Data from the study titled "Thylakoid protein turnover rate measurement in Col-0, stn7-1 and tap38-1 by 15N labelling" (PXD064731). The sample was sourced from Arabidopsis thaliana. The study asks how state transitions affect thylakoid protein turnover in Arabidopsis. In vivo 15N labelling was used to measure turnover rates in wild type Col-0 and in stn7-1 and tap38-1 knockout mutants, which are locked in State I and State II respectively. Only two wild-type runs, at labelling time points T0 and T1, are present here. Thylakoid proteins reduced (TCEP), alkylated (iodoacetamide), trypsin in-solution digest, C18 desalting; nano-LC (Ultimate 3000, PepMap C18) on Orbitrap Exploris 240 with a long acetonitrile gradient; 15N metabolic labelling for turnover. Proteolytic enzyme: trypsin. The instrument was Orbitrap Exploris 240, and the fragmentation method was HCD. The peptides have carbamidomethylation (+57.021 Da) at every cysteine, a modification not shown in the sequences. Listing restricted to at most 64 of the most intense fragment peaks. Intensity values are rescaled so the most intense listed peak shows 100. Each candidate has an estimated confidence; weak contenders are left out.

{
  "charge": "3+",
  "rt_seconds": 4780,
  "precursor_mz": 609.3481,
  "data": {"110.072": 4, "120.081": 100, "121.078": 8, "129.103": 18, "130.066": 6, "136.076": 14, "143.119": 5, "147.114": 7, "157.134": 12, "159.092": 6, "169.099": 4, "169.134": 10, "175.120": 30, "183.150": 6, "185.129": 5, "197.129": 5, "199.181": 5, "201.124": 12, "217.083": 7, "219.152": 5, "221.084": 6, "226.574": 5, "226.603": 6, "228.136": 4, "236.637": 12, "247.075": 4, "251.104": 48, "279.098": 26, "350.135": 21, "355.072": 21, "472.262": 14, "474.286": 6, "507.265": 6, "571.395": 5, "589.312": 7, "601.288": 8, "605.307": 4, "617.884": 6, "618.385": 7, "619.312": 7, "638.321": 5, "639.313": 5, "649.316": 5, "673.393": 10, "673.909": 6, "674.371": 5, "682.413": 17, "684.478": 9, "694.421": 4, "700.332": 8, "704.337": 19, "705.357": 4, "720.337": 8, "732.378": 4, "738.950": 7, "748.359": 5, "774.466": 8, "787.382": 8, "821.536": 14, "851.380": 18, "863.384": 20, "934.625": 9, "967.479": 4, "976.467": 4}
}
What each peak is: 175.120 is y1, 571.395 is y5, 684.478 is y6, 821.536 is y7, 934.625 is y8, 617.884 is y12^2+, 682.413 is y13^2+, 738.950 is y14^2+, 774.466 is y15^2+, 279.098 is b2, 350.135 is b3, 619.312 is b12-H2O^2+, 251.104 is a2, 110.072 is imm(H), 136.076 is imm(Y), 618.385 is y12^2+ isotope
Top hit: DYAIEGGSVLHLVLALR
Match confidence: high, 99%
Modified residues: none
Elemental formula: C83H136N22O24
Error: +6.9 ppm
Intensity explained: 33%
Backbone bonds with an ion: 9 of 16
From protein: Ubiquitin-NEDD8-like protein RUB2 (RUB2, Q8RUC6)
Residues: 134-150
Protein's organism: Arabidopsis thaliana
Order taken from the database: D1-Y2, G6-V9, V13-L16
Likely interfering peptide: DEKDLFDIM(ox)DDWLR/3 at m/z 609.62, with 474.286 is y3, 589.312 is y4, 601.288 is b5, 704.337 is y5, 863.384 is b7, 976.467 is b8